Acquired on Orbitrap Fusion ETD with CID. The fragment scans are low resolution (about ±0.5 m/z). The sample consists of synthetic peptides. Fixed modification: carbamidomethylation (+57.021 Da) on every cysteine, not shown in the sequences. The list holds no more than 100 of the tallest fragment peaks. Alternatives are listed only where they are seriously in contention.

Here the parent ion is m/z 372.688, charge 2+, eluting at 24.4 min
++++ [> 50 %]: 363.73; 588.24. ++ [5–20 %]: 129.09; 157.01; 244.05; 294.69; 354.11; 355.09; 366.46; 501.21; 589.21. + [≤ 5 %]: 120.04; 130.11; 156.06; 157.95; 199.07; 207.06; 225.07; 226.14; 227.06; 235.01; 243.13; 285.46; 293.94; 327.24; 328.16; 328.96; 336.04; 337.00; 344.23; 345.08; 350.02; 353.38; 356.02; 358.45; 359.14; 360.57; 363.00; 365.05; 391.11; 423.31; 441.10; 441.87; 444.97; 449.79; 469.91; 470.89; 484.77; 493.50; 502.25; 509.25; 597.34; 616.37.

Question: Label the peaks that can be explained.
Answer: prec-H2O²⁺ 363.73, y5 588.24, b2 157.01, y3 354.11, a2 129.09, y4 501.21, y5²⁺ 294.69, b3 244.05, y1 156.06, b4 391.11, y6²⁺ 344.23, imm F 120.04, y4 M+1 502.25

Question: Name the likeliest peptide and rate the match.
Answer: GVSFPTH
ID confidence: almost certain
Other contenders: n/a

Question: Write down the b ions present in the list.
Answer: b2, b3 and b4.

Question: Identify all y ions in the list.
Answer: y1, y3, y4, y5 and y6.

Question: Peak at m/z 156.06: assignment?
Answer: The peak at m/z 156.06 is assigned to y1, which represents the last residue (H), charge 1+.